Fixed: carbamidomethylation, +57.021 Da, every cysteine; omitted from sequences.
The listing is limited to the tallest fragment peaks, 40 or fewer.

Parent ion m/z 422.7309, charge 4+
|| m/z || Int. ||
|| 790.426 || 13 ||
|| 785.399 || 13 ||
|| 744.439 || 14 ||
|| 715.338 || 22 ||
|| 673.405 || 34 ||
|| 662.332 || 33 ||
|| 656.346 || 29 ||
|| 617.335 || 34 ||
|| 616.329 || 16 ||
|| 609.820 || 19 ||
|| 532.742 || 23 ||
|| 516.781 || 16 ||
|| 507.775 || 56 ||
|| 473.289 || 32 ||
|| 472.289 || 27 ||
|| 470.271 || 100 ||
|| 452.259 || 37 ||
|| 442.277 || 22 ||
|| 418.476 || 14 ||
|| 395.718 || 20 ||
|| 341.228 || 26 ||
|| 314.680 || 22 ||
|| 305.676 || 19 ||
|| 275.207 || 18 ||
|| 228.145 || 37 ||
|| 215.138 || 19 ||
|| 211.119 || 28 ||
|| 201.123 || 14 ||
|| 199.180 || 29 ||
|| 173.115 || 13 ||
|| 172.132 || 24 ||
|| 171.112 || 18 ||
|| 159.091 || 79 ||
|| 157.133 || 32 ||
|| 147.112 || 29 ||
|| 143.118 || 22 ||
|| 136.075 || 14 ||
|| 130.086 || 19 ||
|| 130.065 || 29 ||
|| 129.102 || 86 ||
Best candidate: ARLEWELKEEEKK
Match probability: 0.99
Mods: none | Elemental formula: C75H122N20O24 | From protein: Pre-mRNA-splicing factor SYF2 (SYF2, O95926) | Protein's organism: Homo sapiens | Residues whose order the peaks leave open: A1-R2
Interpreted peaks: 129.102 y1-H2O | 130.086 y1-NH3 | 147.112 y1 | 159.091 W immonium | 211.119 b2-NH3 | 228.145 b2 | 275.207 y2 | 341.228 b3 | 395.718 y6++ | 418.476 prec-NH3++++ | 442.277 a4 | 452.259 y7++ | 470.271 b4 | 507.775 y8-H2O++ | 516.781 y8++ | 609.820 y9++ | 656.346 b5 | 662.332 y5 | 785.399 b6 | 790.426 y6

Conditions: This sample is of Homo sapiens origin. Digestion protease: trypsin. Precursor fragmentation: HCD.